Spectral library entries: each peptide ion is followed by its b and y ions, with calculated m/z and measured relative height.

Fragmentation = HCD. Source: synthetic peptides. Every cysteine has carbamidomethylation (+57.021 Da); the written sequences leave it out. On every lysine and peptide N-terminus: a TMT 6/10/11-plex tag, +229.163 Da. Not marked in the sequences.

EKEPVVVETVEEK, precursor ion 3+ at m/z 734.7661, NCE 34
358.739 3 b2++
359.213 3 b1
376.276 24 y1
423.260 31 b3++
471.787 17 b4++
505.318 28 y2
521.321 82 b5++
570.855 100 b6++
620.389 52 b7++
634.361 51 y3
684.911 56 b8++
716.471 2 b2
733.429 26 y4
735.434 81 b9++
784.969 4 b10++
834.477 32 y5
845.513 8 b3
849.490 7 b11++
914.011 3 b12++
922.543 2 y12++
963.520 28 y6
1041.635 8 b5
1062.588 23 y7
1140.703 9 b6
1161.656 11 y8
1239.771 4 b7
1357.778 6 y10
1368.814 3 b8

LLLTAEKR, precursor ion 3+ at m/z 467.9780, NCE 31
175.119 16 y1
266.692 100 y2++
331.213 1 y3++
343.254 7 b1
366.732 1 y4++
417.256 1 y5++
456.338 11 b2
473.798 3 y6++
530.340 10 y7++
569.422 12 b3
614.407 27 b7++
670.470 7 b4
741.507 4 b5
833.504 1 y5
870.550 21 b6

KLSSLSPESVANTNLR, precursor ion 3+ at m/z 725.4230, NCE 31
175.119 11 y1
288.203 2 y2
294.218 6 b1++
350.760 7 b2++
394.276 14 b3++
402.246 2 y3
437.792 29 b4++
494.334 45 b5++
503.294 4 y4
537.850 100 b6++
550.788 26 y10++
586.376 1 b7++
587.428 3 b1
594.304 4 y11++
617.337 12 y5
650.897 26 b8++
688.374 27 y6
694.414 23 b9++
700.512 2 b2
743.948 10 b10++
779.466 10 b11++
787.442 10 y7
836.488 5 b12++
874.474 27 y8
887.012 2 b13++
944.033 4 b14++
987.660 10 b5
1000.575 5 b15++
1003.517 12 y9
1074.692 23 b6
1100.569 61 y10
1187.601 21 y11
1300.686 5 y12
1387.718 4 y13
1474.750 3 y14

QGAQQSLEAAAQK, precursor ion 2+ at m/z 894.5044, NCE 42
358.229 100 b1
376.276 92 y1
415.250 70 b2
486.287 65 b3
504.334 46 y2
575.371 46 y3
614.346 51 b4
646.409 30 y4
717.446 28 y5
742.405 36 b5
829.437 33 b6
846.488 13 y6
942.521 15 b7
959.572 6 y7
1046.604 12 y8
1071.563 29 b8
1142.600 15 b9
1174.663 3 y9
1213.637 10 b10
1284.675 5 b11
1302.721 2 y10
1412.733 2 b12
1430.780 2 y12

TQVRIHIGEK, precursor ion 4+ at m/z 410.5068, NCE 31
322.201 6 b6+++
338.216 1 y4++
357.727 13 b4++
376.276 19 y1
378.903 3 b8+++
414.269 7 b5++
421.917 2 b9+++
459.276 2 b2
482.798 100 b6++
505.318 14 y2
539.340 2 b7++
562.340 53 y3
567.851 3 b8++
632.372 1 b9++
675.424 2 y4
827.530 2 b5

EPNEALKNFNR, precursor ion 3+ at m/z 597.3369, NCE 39
175.119 36 y1
289.162 5 y2
359.213 90 b1
436.230 5 y3
454.269 5 y5++
456.266 4 b2
510.811 5 y6++
546.330 28 y7++
550.273 10 y4
570.308 17 b3
610.851 5 y8++
620.869 18 b7++
667.873 6 y9++
677.890 17 b8++
699.351 23 b4
716.399 100 y10++
751.424 6 b9++
770.388 13 b5
808.446 23 b10++
883.472 4 b6
907.531 3 y5
1020.615 2 y6
1091.652 2 y7
1220.695 1 y8

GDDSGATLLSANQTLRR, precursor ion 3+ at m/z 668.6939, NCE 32
175.119 77 y1
273.180 4 y4++
287.192 6 b1
331.220 3 y2
337.209 2 y5++
402.219 17 b2
429.749 6 y7++
444.304 2 y3
473.265 14 y8++
517.246 49 b3
529.807 6 y9++
545.352 7 y4
586.349 4 y10++
604.278 13 b4
636.873 8 y11++
661.299 70 b5
672.391 6 y12++
673.410 3 y5
700.902 6 y13++
732.336 83 b6
744.418 63 y14++
787.453 8 y6
801.932 21 y15++
833.384 100 b7
858.490 10 y7
915.481 39 b16++
945.522 20 y8
946.468 51 b8
1058.607 12 y9
1059.552 13 b9
1146.584 4 b10

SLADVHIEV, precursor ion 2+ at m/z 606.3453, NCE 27
360.213 4 y3
426.742 100 b6++
483.285 48 b7++
497.272 5 y4
547.806 57 b8++
596.340 12 y5
616.350 30 b4
715.419 20 b5
852.478 9 b6
965.562 1 b7

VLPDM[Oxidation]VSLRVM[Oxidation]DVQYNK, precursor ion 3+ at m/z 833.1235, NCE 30
329.239 93 b1
376.276 26 y1
442.323 100 b2
490.319 22 y2
628.865 7 b9++
653.382 19 y3
654.402 59 b4
755.916 4 y10++
781.441 22 y4
801.438 22 b5
809.431 26 b12++
880.509 59 y5
900.506 4 b6
922.484 15 y13++
922.994 19 b14++
987.538 4 b7
995.536 7 y6
1028.524 22 y15++
1085.066 11 y16++